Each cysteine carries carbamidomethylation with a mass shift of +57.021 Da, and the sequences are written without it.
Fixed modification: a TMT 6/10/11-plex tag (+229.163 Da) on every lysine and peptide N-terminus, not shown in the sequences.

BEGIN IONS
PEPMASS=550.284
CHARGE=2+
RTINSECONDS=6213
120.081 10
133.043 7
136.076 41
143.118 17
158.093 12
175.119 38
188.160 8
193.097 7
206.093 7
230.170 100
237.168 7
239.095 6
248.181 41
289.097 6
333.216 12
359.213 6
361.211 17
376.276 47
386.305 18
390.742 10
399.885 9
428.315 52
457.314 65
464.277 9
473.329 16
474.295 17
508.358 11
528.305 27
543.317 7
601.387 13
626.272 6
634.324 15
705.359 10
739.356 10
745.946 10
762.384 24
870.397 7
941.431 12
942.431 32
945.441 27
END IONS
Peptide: MICAGYR
Assignment confidence: 80%
Other contenders: MLCAGYR, probability 20%
The sequence fits with Ile and with Leu.
Neutral mass: 1098.553 Da
Labelled peaks under the best match:
ion	m/z
imm. C(cam)	133.043
imm. Y	136.076
y(1)-NH3	158.093
y(1)	175.119
intact tag	230.170
internal CAG	289.097
a(1)	333.216
b(1)	361.211
b(2)	474.295
y(5)	626.272
b(3)	634.324
b(4)	705.359
y(6)	739.356
b(5)	762.384

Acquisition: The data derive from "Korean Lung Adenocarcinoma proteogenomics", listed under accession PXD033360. The specimen is from Homo sapiens. Sample conditions: material: lung tissue; clinical group: never-smoker lung adenocarcinoma without EGFR or ALK alteration; extract: tryptic peptides, high-pH reversed-phase fraction, global proteome; fraction: 10. Protease for the digest: trypsin. Fragmentation by HCD; spectra measured on Q Exactive.